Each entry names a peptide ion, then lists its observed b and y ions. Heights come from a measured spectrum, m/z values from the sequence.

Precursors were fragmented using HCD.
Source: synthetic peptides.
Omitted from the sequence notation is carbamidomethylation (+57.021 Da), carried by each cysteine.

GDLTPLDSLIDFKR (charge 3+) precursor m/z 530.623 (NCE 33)
Peak: 173.056, Intensity: 0.08 [b2]
Peak: 175.119, Intensity: 0.14 [y1]
Peak: 225.645, Intensity: 0.04 [y3²⁺]
Peak: 283.158, Intensity: 0.01 [y4²⁺]
Peak: 286.140, Intensity: 0.17 [b3]
Peak: 303.214, Intensity: 0.03 [y2]
Peak: 339.700, Intensity: 0.03 [y5²⁺]
Peak: 387.187, Intensity: 0.21 [b4]
Peak: 439.758, Intensity: 0.04 [y7²⁺]
Peak: 450.282, Intensity: 0.17 [y3]
Peak: 497.272, Intensity: 0.10 [y8²⁺]
Peak: 553.814, Intensity: 0.13 [y9²⁺]
Peak: 565.309, Intensity: 0.29 [y4]
Peak: 602.340, Intensity: 1.00 [y10²⁺]
Peak: 652.864, Intensity: 0.26 [y11²⁺]
Peak: 678.393, Intensity: 0.30 [y5]
Peak: 709.406, Intensity: 0.01 [y12²⁺]
Peak: 791.477, Intensity: 0.10 [y6]
Peak: 878.509, Intensity: 0.19 [y7]
Peak: 993.536, Intensity: 0.43 [y8]
Peak: 1106.620, Intensity: 0.14 [y9]
Peak: 1203.673, Intensity: 0.03 [y10]

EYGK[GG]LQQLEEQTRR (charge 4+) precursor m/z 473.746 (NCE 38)
Peak: 175.119, Intensity: 0.69 [y1]
Peak: 280.667, Intensity: 0.20 [y4²⁺]
Peak: 345.188, Intensity: 0.38 [y5²⁺]
Peak: 353.182, Intensity: 0.13 [b5²⁺]
Peak: 409.709, Intensity: 0.59 [y6²⁺]
Peak: 466.251, Intensity: 1.00 [y7²⁺]
Peak: 530.281, Intensity: 0.67 [y8²⁺]
Peak: 560.326, Intensity: 0.07 [y4]
Peak: 594.310, Intensity: 0.51 [y9²⁺]
Peak: 650.852, Intensity: 0.60 [y10²⁺]
Peak: 689.369, Intensity: 0.08 [y5]
Peak: 771.921, Intensity: 0.05 [y11²⁺]
Peak: 818.411, Intensity: 0.07 [y6]

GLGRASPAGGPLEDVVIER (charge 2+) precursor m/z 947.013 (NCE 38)
Peak: 171.113, Intensity: 0.12 [b2]
Peak: 175.119, Intensity: 0.85 [y1]
Peak: 304.162, Intensity: 0.12 [y2]
Peak: 384.235, Intensity: 0.23 [b4]
Peak: 417.246, Intensity: 0.12 [y3]
Peak: 461.249, Intensity: 0.12 [b11²⁺]
Peak: 516.314, Intensity: 0.12 [y4]
Peak: 517.791, Intensity: 0.04 [b12²⁺]
Peak: 542.305, Intensity: 0.19 [b6]
Peak: 615.382, Intensity: 1.00 [y5]
Peak: 639.826, Intensity: 0.19 [b14²⁺]
Peak: 676.364, Intensity: 0.08 [y13²⁺]
Peak: 689.360, Intensity: 0.04 [b15²⁺]
Peak: 710.394, Intensity: 0.12 [b8]
Peak: 730.409, Intensity: 0.23 [y6]
Peak: 767.416, Intensity: 0.15 [b9]
Peak: 824.437, Intensity: 0.35 [b10]
Peak: 859.452, Intensity: 0.04 [y7]
Peak: 1034.574, Intensity: 0.08 [b12]
Peak: 1069.589, Intensity: 0.15 [y9]
Peak: 1126.610, Intensity: 0.12 [y10]
Peak: 1163.617, Intensity: 0.12 [b13]
Peak: 1183.632, Intensity: 0.27 [y11]
Peak: 1254.669, Intensity: 0.15 [y12]
Peak: 1278.644, Intensity: 0.69 [b14]
Peak: 1351.722, Intensity: 0.46 [y13]
Peak: 1377.712, Intensity: 0.12 [b15]
Peak: 1438.754, Intensity: 0.15 [y14]
Peak: 1476.781, Intensity: 0.04 [b16]
Peak: 1509.791, Intensity: 0.15 [y15]

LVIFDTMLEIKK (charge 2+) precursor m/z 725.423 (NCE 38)
Peak: 147.113, Intensity: 0.08 [y1]
Peak: 213.160, Intensity: 1.00 [b2]
Peak: 275.208, Intensity: 0.22 [y2]
Peak: 326.244, Intensity: 0.08 [b3]
Peak: 388.292, Intensity: 0.18 [y3]
Peak: 517.334, Intensity: 0.13 [y4]
Peak: 562.805, Intensity: 0.03 [y9²⁺]
Peak: 619.347, Intensity: 0.01 [y10²⁺]
Peak: 630.419, Intensity: 0.12 [y5]
Peak: 761.459, Intensity: 0.09 [y6]
Peak: 820.427, Intensity: 0.01 [b7]
Peak: 862.507, Intensity: 0.18 [y7]
Peak: 977.534, Intensity: 0.28 [y8]
Peak: 1124.602, Intensity: 0.35 [y9]
Peak: 1237.686, Intensity: 0.17 [y10]

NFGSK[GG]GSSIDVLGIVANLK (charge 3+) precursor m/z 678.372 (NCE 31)
Peak: 147.113, Intensity: 0.07 [y1]
Peak: 260.197, Intensity: 0.04 [y2]
Peak: 262.119, Intensity: 0.15 [b2]
Peak: 319.140, Intensity: 0.03 [b3]
Peak: 329.218, Intensity: 0.02 [y6²⁺]
Peak: 374.240, Intensity: 0.08 [y3]
Peak: 406.172, Intensity: 0.03 [b4]
Peak: 414.271, Intensity: 0.02 [y8²⁺]
Peak: 445.277, Intensity: 0.17 [y4]
Peak: 544.345, Intensity: 0.23 [y5]
Peak: 554.257, Intensity: 0.20 [b10²⁺]
Peak: 603.791, Intensity: 0.08 [b11²⁺]
Peak: 648.310, Intensity: 0.03 [b5]
Peak: 657.429, Intensity: 0.14 [y6]
Peak: 688.844, Intensity: 0.03 [b13²⁺]
Peak: 714.451, Intensity: 1.00 [y7]
Peak: 745.386, Intensity: 0.01 [b14²⁺]
Peak: 792.363, Intensity: 0.03 [b7]
Peak: 827.535, Intensity: 0.35 [y8]
Peak: 879.396, Intensity: 0.05 [b8]
Peak: 886.499, Intensity: 0.06 [y17²⁺]
Peak: 926.603, Intensity: 0.05 [y9]
Peak: 960.033, Intensity: 0.02 [y18²⁺]
Peak: 992.480, Intensity: 0.04 [b9]
Peak: 1041.630, Intensity: 0.12 [y10]
Peak: 1107.506, Intensity: 0.16 [b10]
Peak: 1206.575, Intensity: 0.09 [b11]
Peak: 1385.800, Intensity: 0.02 [y14]

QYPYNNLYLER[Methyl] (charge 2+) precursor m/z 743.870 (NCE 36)
Peak: 189.135, Intensity: 0.35 [y1]
Peak: 292.129, Intensity: 0.03 [b2]
Peak: 318.177, Intensity: 0.08 [y2]
Peak: 431.261, Intensity: 0.10 [y3]
Peak: 594.325, Intensity: 0.29 [y4]
Peak: 598.309, Intensity: 0.06 [y9²⁺]
Peak: 707.409, Intensity: 0.16 [y5]
Peak: 821.452, Intensity: 0.26 [y6]
Peak: 935.495, Intensity: 0.44 [y7]
Peak: 1098.558, Intensity: 0.39 [y8]
Peak: 1195.611, Intensity: 1.00 [y9]